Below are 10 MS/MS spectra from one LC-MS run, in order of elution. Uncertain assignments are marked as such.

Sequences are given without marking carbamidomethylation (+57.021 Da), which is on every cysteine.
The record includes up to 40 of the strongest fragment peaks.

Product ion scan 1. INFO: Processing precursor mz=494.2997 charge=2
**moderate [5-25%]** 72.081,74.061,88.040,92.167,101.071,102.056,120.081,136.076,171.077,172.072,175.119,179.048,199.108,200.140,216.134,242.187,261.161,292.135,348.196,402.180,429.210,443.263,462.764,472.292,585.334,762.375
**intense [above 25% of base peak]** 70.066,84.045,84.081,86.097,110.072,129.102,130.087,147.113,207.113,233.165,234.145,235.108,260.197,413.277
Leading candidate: no peptide assigned
Neutral mass: 986.585 Da

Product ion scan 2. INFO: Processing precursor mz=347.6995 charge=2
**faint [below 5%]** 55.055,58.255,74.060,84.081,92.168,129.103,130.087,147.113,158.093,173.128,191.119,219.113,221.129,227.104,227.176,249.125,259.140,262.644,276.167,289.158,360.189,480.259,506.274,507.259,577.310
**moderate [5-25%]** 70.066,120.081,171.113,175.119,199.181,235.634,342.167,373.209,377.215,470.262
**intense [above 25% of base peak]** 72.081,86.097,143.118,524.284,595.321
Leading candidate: no reliable match
Neutral mass: 693.384 Da

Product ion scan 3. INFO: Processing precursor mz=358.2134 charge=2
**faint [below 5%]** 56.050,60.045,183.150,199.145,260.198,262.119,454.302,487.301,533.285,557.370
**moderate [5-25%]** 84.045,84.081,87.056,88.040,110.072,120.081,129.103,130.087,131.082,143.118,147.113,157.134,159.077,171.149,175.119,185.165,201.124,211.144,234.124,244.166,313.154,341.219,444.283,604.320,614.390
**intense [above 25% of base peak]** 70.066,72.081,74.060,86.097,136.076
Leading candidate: GIGIMPK
Assignment confidence: unlikely
Neutral mass: 714.412 Da
Matched peaks: 70.066 is P immonium, 84.081 is K-NH3 immonium, 86.097 is L/I immonium, 129.103 is y1-H2O, 130.087 is y1-NH3, 143.118 is a2, 147.113 is y1, 244.166 is y2, 341.219 is b4

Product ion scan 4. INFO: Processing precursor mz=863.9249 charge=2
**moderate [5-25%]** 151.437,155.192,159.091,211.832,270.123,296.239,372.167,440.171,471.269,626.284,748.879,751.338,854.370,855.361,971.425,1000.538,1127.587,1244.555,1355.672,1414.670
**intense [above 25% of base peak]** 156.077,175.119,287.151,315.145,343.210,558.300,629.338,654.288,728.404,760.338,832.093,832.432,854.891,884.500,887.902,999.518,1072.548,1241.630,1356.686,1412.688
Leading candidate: not identified
Neutral mass: 1725.835 Da

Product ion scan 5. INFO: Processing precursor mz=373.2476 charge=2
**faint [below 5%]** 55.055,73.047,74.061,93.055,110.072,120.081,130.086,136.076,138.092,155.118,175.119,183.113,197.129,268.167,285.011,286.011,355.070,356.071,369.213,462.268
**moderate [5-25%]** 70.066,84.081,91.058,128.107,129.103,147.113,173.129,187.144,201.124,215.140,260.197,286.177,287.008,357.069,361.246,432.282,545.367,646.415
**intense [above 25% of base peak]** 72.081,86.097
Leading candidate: VTLATLK
Assignment confidence: probable
Intensity explained: 76% | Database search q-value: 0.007 | Source protein: Nucleophosmin (Npm1, Q61937) | Neutral mass: 744.481 Da
Matched peaks: 72.081 is V immonium, 74.061 is T immonium, 84.081 is K-NH3 immonium, 86.097 is L/I immonium, 129.103 is y1-H2O, 130.086 is y1-NH3, 147.113 is y1, 173.129 is a2, 183.113 is b2-H2O, 187.144 is int. TL-CO, 197.129 is int. TL-H2O, 201.124 is b2, 215.140 is int. TL, 260.197 is y2, 268.167 is int. TLA-H2O, 286.177 is int. TLA, 361.246 is y3, 432.282 is y4, 545.367 is y5, 646.415 is y6

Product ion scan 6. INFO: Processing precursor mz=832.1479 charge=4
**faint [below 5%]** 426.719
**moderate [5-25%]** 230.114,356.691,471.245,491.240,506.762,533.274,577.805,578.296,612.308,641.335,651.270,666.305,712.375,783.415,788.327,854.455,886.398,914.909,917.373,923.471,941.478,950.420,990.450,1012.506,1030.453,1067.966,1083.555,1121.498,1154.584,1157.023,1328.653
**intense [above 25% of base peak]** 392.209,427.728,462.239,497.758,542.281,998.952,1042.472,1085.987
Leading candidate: no reliable match
Neutral mass: 3324.562 Da

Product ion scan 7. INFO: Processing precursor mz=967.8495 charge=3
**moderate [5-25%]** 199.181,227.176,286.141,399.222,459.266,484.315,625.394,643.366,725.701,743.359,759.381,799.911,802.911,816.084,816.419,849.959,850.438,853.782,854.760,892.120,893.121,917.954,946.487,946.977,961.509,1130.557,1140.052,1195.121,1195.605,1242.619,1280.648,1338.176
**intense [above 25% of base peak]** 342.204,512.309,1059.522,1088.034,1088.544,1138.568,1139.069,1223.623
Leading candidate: unidentified
Neutral mass: 2900.527 Da

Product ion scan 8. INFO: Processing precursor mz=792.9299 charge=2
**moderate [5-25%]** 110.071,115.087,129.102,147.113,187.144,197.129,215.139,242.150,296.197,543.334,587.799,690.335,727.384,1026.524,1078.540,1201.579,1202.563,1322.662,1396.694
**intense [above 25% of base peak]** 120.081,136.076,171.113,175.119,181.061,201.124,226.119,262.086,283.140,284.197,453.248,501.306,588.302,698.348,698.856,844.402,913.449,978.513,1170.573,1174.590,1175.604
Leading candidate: AGEQSWIQALPSVAK
Assignment confidence: possible
Not ruled out: HRAPNGGFFRSPIK as its M+1 isotope - unlikely
Neutral mass: 1583.845 Da
Matched peaks for the first candidate: 129.102 is y1-H2O, 147.113 is y1, 201.124 is y2-NH3, 501.306 is y5

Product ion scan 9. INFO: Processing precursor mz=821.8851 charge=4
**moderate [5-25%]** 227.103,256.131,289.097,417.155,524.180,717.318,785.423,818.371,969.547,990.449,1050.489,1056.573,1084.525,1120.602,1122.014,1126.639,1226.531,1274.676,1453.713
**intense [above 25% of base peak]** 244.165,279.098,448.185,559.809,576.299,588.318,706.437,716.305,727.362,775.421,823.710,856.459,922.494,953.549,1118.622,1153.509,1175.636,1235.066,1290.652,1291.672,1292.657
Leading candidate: unknown
Neutral mass: 3283.511 Da
Part of the spectrum fits: GMYDGPVFDLTTTPK/2 at m/z 821.40, with 244.165 is y2, 524.180 is b5, 775.421 is y7, 922.494 is y8, 1175.636 is y11, 1290.652 is y12, 1453.713 is y13

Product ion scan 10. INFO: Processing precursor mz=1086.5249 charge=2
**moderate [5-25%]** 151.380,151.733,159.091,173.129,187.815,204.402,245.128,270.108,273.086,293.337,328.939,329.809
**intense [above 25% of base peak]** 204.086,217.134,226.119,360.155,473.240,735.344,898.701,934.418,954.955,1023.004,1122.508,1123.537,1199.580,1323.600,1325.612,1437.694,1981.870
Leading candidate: unidentified
Neutral mass: 2171.035 Da

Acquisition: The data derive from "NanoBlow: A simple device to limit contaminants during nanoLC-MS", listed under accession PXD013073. The origin of the sample is Mus musculus. Recorded for this sample: material: brain tryptic digest; dose: 100 ng peptide injected. The proteins had been digested by trypsin. How were the spectra acquired? On Q Exactive, using HCD.